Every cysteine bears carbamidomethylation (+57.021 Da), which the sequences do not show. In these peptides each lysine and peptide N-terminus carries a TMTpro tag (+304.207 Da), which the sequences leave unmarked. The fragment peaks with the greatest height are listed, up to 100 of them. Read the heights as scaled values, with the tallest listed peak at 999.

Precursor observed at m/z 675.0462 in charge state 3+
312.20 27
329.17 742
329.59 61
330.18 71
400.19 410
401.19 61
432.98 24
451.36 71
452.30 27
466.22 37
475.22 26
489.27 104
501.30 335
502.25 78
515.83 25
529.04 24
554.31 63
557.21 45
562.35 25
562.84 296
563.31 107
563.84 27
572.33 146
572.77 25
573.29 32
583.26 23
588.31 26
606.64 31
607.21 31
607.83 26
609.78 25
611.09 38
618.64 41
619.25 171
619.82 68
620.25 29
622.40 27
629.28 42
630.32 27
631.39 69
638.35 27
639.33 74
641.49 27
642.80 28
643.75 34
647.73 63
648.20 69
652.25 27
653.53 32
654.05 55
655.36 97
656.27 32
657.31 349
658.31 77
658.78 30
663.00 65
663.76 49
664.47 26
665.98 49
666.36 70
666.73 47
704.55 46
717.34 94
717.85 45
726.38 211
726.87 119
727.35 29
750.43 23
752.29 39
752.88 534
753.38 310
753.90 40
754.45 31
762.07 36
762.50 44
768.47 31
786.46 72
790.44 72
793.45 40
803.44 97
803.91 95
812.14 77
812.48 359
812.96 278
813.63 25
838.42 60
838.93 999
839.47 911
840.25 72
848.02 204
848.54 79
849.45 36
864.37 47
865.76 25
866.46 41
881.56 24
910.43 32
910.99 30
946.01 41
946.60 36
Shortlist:
* M[+15.9949]LVEAIM[+15.9949]LLTATAPGR (very strong)
Mods: oxidation on M1 and oxidation on M7; Chemical formula: C82[13C]7H156N20[15N]2O26S2; Calculated monoisotopic mass: 2022.1178 Da; Precursor error: -0.5 ppm; From protein: Protein HGH1 homolog (HGH1, Q9BTY7); Residues: 288-303; Species: Homo sapiens; Neutral mass: 2022.117 Da
Identified fragments: 838.93 b13-H2O^2, 329.17 y3, 752.88 b11-H2O^2, 400.19 y4, 812.48 b12^2, 501.30 y5, 562.84 b7^2, 726.38 b10^2, 848.02 b13^2, 619.25 b8^2, 572.33 y6, 489.27 b6^2, 803.44 b12-H2O^2, 655.36 y7-H2O, 717.34 b10-H2O^2, 502.25 y5 M+1, 401.19 y4 M+1, 793.45 b4, 656.27 y7-H2O M+1, 664.47 b3

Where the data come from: organism=Homo sapiens. The sample: strain: Ramos; material: cells; extract: streptavidin enrichment of probe-labelled proteins (protein-directed ABPP); method: TMT multiplex, MS3, Orbitrap; multiplexed conditions: DMSO or competitors FWG-1A, FWG-1B, FWG-2A, FWG-2B (50 µM, 3 h) followed by alkyne probes FWG-3A, FWG-3B, FWG-4A, FWG-4B (10 µM, 1 h); fraction: 01. The proteins were cleaved with trypsin. Fragmentation mode: CID. Fragment masses are of low resolution, good to about 0.5 m/z.